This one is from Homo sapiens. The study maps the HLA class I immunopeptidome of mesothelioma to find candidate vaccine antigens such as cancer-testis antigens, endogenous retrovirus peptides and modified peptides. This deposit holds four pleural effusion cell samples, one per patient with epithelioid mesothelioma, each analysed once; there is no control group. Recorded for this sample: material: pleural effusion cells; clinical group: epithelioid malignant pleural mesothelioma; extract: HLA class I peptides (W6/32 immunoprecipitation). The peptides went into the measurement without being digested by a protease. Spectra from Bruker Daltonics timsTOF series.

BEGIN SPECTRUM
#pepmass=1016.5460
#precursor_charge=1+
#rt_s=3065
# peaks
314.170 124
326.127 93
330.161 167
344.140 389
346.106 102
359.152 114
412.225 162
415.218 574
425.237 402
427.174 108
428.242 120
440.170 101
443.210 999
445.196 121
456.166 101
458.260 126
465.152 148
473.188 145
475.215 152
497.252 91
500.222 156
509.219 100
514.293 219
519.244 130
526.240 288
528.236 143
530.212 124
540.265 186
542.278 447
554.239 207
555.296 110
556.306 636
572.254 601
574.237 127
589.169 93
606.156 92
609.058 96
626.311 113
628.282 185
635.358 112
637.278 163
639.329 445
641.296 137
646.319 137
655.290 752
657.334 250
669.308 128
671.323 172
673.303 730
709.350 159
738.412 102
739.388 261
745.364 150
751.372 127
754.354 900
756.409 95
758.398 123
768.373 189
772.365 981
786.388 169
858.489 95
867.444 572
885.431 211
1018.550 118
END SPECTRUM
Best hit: no reliable match